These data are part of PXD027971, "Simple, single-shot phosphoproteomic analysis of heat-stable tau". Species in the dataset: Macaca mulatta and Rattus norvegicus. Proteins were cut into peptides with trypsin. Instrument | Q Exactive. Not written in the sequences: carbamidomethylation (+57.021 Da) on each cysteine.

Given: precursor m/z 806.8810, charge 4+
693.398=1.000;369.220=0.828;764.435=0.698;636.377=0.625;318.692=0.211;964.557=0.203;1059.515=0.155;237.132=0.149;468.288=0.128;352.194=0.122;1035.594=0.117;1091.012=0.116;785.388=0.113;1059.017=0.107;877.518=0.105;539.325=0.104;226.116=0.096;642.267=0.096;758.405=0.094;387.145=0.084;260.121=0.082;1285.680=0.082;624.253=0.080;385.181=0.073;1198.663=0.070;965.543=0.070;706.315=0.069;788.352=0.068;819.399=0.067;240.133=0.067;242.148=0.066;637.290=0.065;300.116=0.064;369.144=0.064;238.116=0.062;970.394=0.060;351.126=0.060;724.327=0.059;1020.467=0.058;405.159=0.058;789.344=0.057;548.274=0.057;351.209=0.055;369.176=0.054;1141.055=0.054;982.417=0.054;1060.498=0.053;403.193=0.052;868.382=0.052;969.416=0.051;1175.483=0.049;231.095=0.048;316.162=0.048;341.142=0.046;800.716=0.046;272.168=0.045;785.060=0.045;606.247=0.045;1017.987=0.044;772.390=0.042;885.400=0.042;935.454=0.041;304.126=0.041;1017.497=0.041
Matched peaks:
mz,ion
693.398,y7
369.220,y3
764.435,y8
636.377,y6
318.692,y6 2+
964.557,y10
468.288,y4
352.194,y3-NH3
1035.594,y11
877.518,y9
539.325,y5
226.116,int PQ
642.267,b7-H3PO4
387.145,b4-H2O
1285.680,y13
242.148,int LQ
637.290,int PAFSYA
300.116,b3-H2O
405.159,b4
351.209,y3-H2O
403.193,int PAFS
231.095,b2
316.162,int PAF
272.168,y2
Best match: ETSSPAS[Phospho]PQNLQSDTPAFSYASLAGPAVPPR selected as M+1 (confidence 45%) or ETSSPASPQNLQSDT[Phospho]PAFSYASLAGPAVPPR selected as M+1 (confidence 20%) or ETSSPASPQNLQS[Phospho]DTPAFSYASLAGPAVPPR selected as M+1 (confidence 15%)
These differ only in where the modification sits.